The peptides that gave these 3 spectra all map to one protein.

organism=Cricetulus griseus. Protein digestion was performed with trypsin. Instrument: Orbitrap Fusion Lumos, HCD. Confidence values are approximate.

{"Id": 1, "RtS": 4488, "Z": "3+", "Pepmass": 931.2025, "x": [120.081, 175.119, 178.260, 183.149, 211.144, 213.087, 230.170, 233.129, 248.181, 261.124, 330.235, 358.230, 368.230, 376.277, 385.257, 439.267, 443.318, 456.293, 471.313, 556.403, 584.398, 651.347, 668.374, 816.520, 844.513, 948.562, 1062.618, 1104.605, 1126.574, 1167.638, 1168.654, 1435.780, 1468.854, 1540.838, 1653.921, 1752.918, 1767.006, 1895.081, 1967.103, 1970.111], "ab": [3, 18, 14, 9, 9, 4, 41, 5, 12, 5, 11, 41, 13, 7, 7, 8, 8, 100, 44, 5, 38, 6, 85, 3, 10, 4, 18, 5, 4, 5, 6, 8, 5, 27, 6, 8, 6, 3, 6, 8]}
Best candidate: [TMT6plex]-QLLPYIGSVRPLVTELDPDAPIR
Reliability: firm
Ion assignments: 175.119 y1+; 183.149 int(LP-CO); 211.144 int(LP); 213.087 int(DP); 230.170 whole tag; 233.129 int(PY-CO); 261.124 int(PY); 330.235 a1+; 358.230 b1+; 368.230 y3-NH3+; 385.257 y3+; 439.267 y4-NH3+; 443.318 a2+; 456.293 y4+; 471.313 b2+; 556.403 a3+; 584.398 b3+; 651.347 y6-NH3+; 668.374 y6+; 816.520 a5+; 844.513 b5+; 948.562 b15++; 1062.618 b17++; 1104.605 y20++; 1126.574 y10+; 1168.654 b19++; 1435.780 y13+

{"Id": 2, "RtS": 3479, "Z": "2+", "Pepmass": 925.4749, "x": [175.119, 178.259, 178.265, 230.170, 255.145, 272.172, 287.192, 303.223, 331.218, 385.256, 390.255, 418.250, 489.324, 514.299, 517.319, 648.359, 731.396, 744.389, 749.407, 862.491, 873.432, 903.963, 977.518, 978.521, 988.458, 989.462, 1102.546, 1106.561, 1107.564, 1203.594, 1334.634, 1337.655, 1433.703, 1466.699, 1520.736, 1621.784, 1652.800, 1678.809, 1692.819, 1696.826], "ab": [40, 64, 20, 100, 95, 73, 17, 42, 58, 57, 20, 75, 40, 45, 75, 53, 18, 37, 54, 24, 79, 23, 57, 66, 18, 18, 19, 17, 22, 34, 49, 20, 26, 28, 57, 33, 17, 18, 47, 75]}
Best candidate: [TMT6plex]-TSVMTLDETEELPR
Reliability: firm
Ion assignments: 175.119 y1+; 230.170 whole tag; 255.145 y2-NH3+; 272.172 y2+; 303.223 a1+; 331.218 b1+; 385.256 y3+; 390.255 a2+; 418.250 b2+; 489.324 a3+; 514.299 y4+; 517.319 b3+; 648.359 b4+; 731.396 b5-H2O+; 744.389 y6+; 749.407 b5+; 862.491 b6+; 873.432 y7+; 977.518 b7+; 978.521 b7+ isotope; 988.458 y8+; 989.462 y8+ isotope; 1106.561 b8+; 1107.564 b8+ isotope

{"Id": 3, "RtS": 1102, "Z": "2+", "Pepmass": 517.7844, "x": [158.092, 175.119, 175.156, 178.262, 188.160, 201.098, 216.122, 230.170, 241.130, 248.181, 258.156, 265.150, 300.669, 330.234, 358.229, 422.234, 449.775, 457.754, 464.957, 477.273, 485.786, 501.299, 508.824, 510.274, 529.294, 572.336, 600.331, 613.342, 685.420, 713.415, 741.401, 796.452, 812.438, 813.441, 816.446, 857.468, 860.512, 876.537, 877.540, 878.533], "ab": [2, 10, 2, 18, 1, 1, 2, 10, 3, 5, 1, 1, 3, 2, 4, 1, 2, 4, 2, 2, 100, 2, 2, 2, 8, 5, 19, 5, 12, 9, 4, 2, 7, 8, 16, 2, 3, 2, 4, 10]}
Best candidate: [TMT6plex]-QGNAIM[Oxidation]R
Reliability: firm
Ion assignments: 158.092 y1-NH3+; 175.119 y1+; 230.170 whole tag; 258.156 y2-CH4SO+; 330.234 a1+; 358.229 b1+; 485.786 p-CH4SO++; 501.299 a3+; 529.294 b3+; 572.336 a4+; 600.331 b4+; 613.342 y6-CH4SO+; 685.420 a5+; 713.415 b5+; 796.452 b6-CH4SO+

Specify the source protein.
Nuclear pore complex protein (Nup107, G3GY25).

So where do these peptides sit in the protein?
QLLPYIGSVRPLVTELDPDAPIR (314-336), TSVMTLDETEELPR (473-486), QGNAIMR (697-703).

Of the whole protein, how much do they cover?
44 of 931 residues covered (5%).